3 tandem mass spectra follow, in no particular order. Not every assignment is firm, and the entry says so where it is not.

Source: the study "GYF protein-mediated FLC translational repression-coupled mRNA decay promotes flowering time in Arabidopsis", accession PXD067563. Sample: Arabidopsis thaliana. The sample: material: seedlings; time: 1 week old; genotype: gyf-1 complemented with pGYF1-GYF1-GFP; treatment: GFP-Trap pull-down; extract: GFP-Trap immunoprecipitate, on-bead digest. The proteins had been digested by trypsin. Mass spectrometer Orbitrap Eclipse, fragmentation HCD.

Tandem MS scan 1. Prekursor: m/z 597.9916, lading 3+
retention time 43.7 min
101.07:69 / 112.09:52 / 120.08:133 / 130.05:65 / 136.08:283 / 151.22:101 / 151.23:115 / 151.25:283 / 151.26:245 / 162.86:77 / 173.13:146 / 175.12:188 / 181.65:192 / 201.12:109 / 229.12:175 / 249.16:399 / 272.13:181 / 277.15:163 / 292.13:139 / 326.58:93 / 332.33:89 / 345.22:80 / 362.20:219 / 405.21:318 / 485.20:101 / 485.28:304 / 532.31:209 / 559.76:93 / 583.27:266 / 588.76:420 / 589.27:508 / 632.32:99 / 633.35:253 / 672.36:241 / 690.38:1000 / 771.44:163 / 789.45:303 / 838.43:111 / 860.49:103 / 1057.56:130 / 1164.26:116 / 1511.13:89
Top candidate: LYQLAQGGTAVGTGLNTK
Confidence: toss-up
Next best: IYQLAQGGTAVGTGLNTK, long shot
Leucine and isoleucine cannot be told apart here.
Observed mass: 1790.953 Da
Assignments (first sequence):
mz,ion
362.20,y3
532.31,y5
633.35,y6
690.38,y7
789.45,y8
860.49,y9
277.15,b2
405.21,b3
672.36,y7-H2O
771.44,y8-H2O
1057.56,y12-H2O
249.16,a2
292.13,int. YQ
101.07,Q immonium
136.08,Y immonium

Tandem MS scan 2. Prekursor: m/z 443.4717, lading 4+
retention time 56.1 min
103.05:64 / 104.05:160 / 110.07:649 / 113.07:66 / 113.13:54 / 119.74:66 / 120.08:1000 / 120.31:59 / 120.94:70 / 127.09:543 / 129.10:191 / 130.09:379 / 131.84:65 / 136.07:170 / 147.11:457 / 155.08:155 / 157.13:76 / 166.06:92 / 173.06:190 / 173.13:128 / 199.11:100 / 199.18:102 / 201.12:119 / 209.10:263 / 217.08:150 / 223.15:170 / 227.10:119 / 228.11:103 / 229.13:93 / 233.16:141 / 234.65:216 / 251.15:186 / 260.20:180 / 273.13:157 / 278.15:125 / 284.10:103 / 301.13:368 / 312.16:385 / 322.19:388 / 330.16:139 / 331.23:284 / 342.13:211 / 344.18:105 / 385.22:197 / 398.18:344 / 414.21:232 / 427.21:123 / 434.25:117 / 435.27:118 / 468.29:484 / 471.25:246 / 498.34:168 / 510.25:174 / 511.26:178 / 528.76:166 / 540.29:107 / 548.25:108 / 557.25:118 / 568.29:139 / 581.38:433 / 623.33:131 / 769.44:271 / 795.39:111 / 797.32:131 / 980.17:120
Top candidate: GPYHLFDGDGMLHAIK
Confidence: near certain
Mods: none
Mass error: +1.0 ppm
Explained intensity: 68%
Observed mass: 1769.858 Da
Assignments:
mz,ion
147.11,y1
260.20,y2
331.23,y3
468.29,y4
234.65,y4^2
581.38,y5
769.44,y7
385.22,y7^2
471.25,y9^2
528.76,y10^2
155.08,b2
568.29,b5
129.10,y1-H2O
130.09,y1-NH3
127.09,a2
540.29,a5
173.06,int. DG
209.10,int. HA
223.15,int. HL-CO
251.15,int. HL
273.13,int. YH-CO
301.13,int. YH
322.19,int. LHA
398.18,int. PYH
414.21,int. YHL
435.27,int. LHAI
104.05,M immonium
110.07,H immonium
120.08,F immonium
136.07,Y immonium

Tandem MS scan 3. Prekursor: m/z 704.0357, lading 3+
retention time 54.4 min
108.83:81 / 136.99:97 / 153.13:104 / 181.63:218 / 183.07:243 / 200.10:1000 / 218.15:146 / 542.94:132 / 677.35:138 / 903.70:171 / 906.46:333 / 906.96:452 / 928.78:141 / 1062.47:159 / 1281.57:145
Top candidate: AQVPGTTQDHLQIFNIEAK
Confidence: toss-up
Observed mass: 2109.085 Da
Assignments:
mz,ion
218.15,y2
906.46,y16^2
200.10,b2
183.07,b2-NH3
906.96,y16^2 iso1